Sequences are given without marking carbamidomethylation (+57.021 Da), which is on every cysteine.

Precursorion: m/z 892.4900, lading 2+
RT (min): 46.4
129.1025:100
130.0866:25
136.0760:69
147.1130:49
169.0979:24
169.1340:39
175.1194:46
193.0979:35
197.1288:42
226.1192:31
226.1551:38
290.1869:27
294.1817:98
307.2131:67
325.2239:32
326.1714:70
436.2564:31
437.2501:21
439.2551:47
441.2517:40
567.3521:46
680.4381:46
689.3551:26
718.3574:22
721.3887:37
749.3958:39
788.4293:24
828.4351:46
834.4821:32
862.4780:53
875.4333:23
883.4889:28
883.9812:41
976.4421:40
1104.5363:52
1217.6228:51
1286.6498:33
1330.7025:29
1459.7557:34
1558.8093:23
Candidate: KPVEILKEENYFFK
Match confidence: 99%
Calculated mass: 1782.9556 Da
Explained intensity: 73%
Bond coverage: 11 of 13
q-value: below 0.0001
Organism: Streptomyces peucetius
Order not shown by the fragments: N10-Y11
Fragment annotation: 129.1025 (y1-H2O) | 130.0866 (y1-NH3) | 136.0760 (imm(Y)) | 147.1130 (y1) | 169.1340 (internal PV-CO) | 197.1288 (internal PV) | 226.1551 (b2) | 294.1817 (y2) | 307.2131 (b3-H2O) | 325.2239 (b3) | 326.1714 (internal PVE) | 436.2564 (b4-H2O) | 439.2551 (internal PVEI) | 441.2517 (y3) | 567.3521 (b5) | 680.4381 (b6) | 718.3574 (y5) | 828.4351 (y13++) | 883.4889 (prec-H2O++) | 883.9812 (prec-NH3++) | 976.4421 (y7) | 1104.5363 (y8) | 1217.6228 (y9) | 1330.7025 (y10) | 1459.7557 (y11) | 1558.8093 (y12)

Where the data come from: The biological source of the sample is Streptomyces peucetius subsp. caesius. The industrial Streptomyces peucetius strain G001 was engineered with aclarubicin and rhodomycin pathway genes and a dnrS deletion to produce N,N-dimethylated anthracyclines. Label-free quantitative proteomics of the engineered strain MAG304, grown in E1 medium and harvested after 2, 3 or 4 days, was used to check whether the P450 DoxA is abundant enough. Protein cleavage by trypsin. These are HCD spectra acquired on Q Exactive HF.